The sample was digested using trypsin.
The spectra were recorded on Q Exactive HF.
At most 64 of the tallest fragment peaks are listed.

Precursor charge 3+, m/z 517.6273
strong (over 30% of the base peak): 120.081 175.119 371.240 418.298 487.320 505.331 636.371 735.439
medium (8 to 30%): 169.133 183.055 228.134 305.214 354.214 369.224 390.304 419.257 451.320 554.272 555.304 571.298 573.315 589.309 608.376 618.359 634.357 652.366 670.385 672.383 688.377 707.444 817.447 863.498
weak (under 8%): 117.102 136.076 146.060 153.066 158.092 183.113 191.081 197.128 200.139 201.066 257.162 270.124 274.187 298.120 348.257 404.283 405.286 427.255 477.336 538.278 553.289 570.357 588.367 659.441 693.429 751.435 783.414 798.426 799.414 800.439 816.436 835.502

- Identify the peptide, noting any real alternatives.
  (+304.21)-LSMVQVW(+31.99)PVR - very likely

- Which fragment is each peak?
  158.092 = y1-NH3, 169.133 = int(PV-CO), 175.119 = y1, 197.128 = int(PV), 200.139 = int(VQ-CO), 228.134 = int(VQ), 257.162 = y2-NH3, 274.187 = y2, 305.214 = cleaved tag, 354.214 = y3-NH3, 371.240 = y3, 390.304 = a1, 418.298 = b1, 477.336 = a2, 487.320 = b2-H2O, 505.331 = b2, 571.298 = y4-H2O, 589.309 = y4, 608.376 = a3, 618.359 = b3-H2O, 636.371 = b3, 688.377 = y5, 707.444 = a4, 735.439 = b4, 799.414 = y6-NH3, 816.436 = y6, 835.502 = a5, 863.498 = b5

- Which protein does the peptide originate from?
  V-type proton ATPase catalytic subunit A (Atp6v1a, A0A1W2Q641), residues 249 to 258.